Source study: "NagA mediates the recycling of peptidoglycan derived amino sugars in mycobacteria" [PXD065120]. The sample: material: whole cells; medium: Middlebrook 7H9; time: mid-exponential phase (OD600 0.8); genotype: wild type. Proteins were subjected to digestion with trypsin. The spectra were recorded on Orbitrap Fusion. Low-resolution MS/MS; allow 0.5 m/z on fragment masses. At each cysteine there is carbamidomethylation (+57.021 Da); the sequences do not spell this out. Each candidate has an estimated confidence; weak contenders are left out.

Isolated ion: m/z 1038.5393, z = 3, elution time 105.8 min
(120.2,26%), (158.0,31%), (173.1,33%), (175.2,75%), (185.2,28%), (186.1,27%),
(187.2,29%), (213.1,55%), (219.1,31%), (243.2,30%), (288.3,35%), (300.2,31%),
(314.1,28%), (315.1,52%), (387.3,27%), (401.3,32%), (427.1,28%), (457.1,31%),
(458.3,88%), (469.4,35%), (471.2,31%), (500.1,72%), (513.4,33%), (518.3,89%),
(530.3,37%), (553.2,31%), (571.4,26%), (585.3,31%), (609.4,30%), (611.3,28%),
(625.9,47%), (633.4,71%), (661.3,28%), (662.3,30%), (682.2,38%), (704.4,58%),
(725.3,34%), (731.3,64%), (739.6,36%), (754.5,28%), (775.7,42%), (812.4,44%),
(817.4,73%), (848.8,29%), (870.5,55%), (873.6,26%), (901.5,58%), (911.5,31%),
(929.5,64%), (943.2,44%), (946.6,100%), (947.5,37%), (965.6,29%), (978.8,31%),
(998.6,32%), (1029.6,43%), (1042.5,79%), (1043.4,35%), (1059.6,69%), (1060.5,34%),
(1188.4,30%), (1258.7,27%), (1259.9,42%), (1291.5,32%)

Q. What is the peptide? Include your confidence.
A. KLGVDTDSLLVSQPDTGEQALEIADMLVR - 99%

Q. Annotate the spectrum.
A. y_1 (175.2) | y_3 (387.3) | y_4 (518.3) | y_5 (633.4) | y_6 (704.4) | y_7 (817.4) | y_8 (946.6) | y_9 (1059.6) | y_11 (1258.7) | b_5 (513.4) | b_9 (929.5) | b_10 (1042.5) | b_11++ (571.4) | b_9-H2O (911.5) | y_8 isotope (947.5) | b_10 isotope (1043.4) | y_9 isotope (1060.5)